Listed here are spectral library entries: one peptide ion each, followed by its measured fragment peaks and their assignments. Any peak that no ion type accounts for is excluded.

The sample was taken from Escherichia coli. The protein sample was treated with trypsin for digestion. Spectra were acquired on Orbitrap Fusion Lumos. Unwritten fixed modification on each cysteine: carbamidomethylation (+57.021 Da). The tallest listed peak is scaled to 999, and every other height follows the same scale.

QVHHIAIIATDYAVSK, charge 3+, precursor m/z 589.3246
147.113 (195) [y1] 234.145 (167) [y2]
333.214 (102) [y3] 334.685 (226) [b6-H2O++]
343.691 (178) [b6++] 348.167 (999) [b3-NH3]
400.233 (151) [b7++] 404.251 (109) [y4]
485.225 (109) [b4-NH3] 502.252 (172) [b4]
567.314 (204) [y5] 598.310 (109) [b5-NH3]
669.346 (299) [b6-NH3] 682.341 (205) [y6]
686.372 (464) [b6] 782.432 (158) [b7-NH3]
783.387 (357) [y7] 799.457 (427) [b7]
836.414 (103) [y8-H2O] 854.425 (545) [y8]
950.479 (106) [y9-NH3]
Confidence: very strong